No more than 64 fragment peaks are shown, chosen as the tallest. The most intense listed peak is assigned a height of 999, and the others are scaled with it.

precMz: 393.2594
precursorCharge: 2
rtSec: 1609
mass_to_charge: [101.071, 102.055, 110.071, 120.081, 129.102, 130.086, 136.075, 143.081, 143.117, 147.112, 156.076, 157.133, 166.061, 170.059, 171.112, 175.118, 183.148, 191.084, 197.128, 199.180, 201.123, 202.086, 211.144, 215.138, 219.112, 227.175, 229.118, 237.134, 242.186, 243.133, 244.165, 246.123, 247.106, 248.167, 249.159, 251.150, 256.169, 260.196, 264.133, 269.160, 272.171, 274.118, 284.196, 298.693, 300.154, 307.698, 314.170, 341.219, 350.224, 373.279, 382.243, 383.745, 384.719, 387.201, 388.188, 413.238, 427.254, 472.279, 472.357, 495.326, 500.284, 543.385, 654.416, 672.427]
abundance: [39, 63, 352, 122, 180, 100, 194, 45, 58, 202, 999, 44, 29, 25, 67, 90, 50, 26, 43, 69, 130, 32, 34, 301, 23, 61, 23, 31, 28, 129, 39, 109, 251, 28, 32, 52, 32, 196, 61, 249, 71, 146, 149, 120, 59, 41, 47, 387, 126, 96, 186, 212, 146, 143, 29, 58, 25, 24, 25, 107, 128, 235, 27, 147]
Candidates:
* LEAVLLK (prob. 0.85)
* IEAVILK (prob. 0.10)
Theoretical neutral mass: 784.5058 Da; Precursor mass error: -2.0 ppm; Share of listed intensity explained: 27%; Precursor neutral mass: 784.504 Da; Order not fixed by the main ion series: none
Peak annotations, taking the likeliest candidate:
102.055 immonium E
129.102 y1-H2O
130.086 y1-NH3
147.112 y1
215.138 a2
242.186 y2-H2O
243.133 b2
260.196 y2
284.196 internal AVL
300.154 internal EAV
314.170 b3
373.279 y3
413.238 b4
543.385 y5
654.416 y6-H2O
672.427 y6

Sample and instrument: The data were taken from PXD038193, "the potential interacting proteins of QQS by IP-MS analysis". Source organism: Arabidopsis thaliana. Conditions of this sample: material: anthers; time: flower stage 12-15; genotype: QQS overexpression (35S:QQS-GFP); extract: anti-GFP immunoprecipitation. The protease here was trypsin. Fragmentation by HCD; spectra measured on LTQ.